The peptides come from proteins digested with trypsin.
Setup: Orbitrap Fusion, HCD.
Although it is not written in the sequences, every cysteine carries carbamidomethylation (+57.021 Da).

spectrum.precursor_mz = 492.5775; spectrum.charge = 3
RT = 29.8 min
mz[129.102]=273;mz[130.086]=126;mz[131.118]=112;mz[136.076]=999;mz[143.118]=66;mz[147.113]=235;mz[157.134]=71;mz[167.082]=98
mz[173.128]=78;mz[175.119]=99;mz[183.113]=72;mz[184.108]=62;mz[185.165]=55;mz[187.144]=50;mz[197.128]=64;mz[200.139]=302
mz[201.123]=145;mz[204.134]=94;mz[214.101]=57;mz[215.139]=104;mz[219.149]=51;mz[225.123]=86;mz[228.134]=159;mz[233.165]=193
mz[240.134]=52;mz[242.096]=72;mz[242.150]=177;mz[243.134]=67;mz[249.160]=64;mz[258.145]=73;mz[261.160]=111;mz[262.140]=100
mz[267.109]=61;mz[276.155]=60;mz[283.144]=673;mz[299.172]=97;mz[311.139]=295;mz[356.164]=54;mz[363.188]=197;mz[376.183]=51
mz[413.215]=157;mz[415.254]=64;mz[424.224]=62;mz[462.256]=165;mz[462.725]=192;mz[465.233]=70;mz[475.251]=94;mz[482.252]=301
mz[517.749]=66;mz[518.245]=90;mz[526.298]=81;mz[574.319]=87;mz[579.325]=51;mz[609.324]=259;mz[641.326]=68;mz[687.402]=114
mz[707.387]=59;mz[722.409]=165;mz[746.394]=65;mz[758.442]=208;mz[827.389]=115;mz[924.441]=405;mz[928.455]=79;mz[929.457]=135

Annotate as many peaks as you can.
147.113 = y1 +K, 276.155 = y2 +E, 413.215 = y3 +H, 526.298 = y4 +I, 641.326 = y5 +D, 827.389 = y7 +GE, 924.441 = y8 +P, 462.725 = y8²⁺, 311.139 = b2 +YF, 424.224 = b3 +L, 129.102 = y1-H2O, 130.086 = y1-NH3, 258.145 = y2-H2O, 517.749 = y9-H2O²⁺, 518.245 = y9-NH3²⁺, 283.144 = a2, 233.165 = internal FL-CO, 242.150 = internal LQ, 261.160 = internal FL, 267.109 = internal HE, 136.076 = immonium Y

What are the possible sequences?
YFLQPGEDIHEK [99%]
Likely co-fragmented peptide: NLALVVGDGK (2+, m/z 493.29): 204.134 = y2, 228.134 = b2, 299.172 = b3, 376.183 = y4, 475.251 = y5, 574.319 = y6, 687.402 = y7, 758.442 = y8